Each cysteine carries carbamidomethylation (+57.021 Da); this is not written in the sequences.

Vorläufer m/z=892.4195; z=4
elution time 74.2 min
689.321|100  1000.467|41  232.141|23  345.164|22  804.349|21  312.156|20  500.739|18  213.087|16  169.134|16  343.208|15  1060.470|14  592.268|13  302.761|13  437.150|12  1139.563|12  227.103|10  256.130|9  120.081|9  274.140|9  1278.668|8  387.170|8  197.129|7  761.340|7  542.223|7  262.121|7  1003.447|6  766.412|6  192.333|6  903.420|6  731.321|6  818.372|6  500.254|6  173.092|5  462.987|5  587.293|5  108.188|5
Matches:
1. TATMLCAASGNPDPEITWFKDFLPVDPSASN(deam)GR 90%
Mods: deamidation on N31
Elemental formula: C156H236N40O52S2
Theoretical neutral mass: 3565.6494 Da
Share of listed intensity explained: 73%
Cleavages seen: 8 of 32
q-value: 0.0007
Residues whose order the peaks leave open: T1-A2, M4-L23, S28-N31, G32-R33
Fragment annotation: 120.081 is imm. F | 169.134 is internal PV-CO | 173.092 is b2 | 197.129 is internal PV | 213.087 is internal PD | 227.103 is internal PE | 232.141 is y2 | 256.130 is b3-H2O | 274.140 is b3 | 312.156 is internal PVD | 345.164 is y7(2+) | 387.170 is b4-H2O | 500.254 is b5-H2O | 500.739 is y10(2+) | 592.268 is y6 | 689.321 is y7 | 731.321 is b7-H2O | 804.349 is y8 | 903.420 is y9 | 1000.467 is y10

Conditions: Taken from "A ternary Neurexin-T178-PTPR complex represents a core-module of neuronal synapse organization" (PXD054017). The study covers Mus musculus and Rattus norvegicus. Digestion enzyme: trypsin.